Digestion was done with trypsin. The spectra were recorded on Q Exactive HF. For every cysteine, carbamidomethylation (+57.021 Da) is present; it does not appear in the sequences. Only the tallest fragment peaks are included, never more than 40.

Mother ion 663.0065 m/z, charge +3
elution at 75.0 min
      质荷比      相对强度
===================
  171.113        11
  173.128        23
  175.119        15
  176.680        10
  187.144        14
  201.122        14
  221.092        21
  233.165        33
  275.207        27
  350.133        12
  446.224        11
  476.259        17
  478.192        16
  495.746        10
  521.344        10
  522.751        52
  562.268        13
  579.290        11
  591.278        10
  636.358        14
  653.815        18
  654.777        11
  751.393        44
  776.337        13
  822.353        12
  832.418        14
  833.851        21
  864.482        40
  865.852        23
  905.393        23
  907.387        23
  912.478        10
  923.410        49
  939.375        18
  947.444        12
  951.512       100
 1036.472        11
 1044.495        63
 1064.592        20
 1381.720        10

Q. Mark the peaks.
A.
y8: 951.51
b8: 923.41
y6: 751.39
y7: 864.48
y2: 275.21
b8-H2O: 905.39
internal-IS-CO: 173.13
b2: 221.09
y9: 1064.59
y8 2+: 476.26
b4: 478.19
internal-IS: 201.12
b10 2+: 562.27
b3: 350.13
b7: 822.35
internal-KSET: 446.22
y12: 1381.72
y4: 521.34
y16 2+: 912.48

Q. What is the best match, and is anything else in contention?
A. YGEQKSETISLDDFVKK - 99%

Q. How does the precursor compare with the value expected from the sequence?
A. That is an error of +1.6 ppm, since the calculated m/z is 663.0055.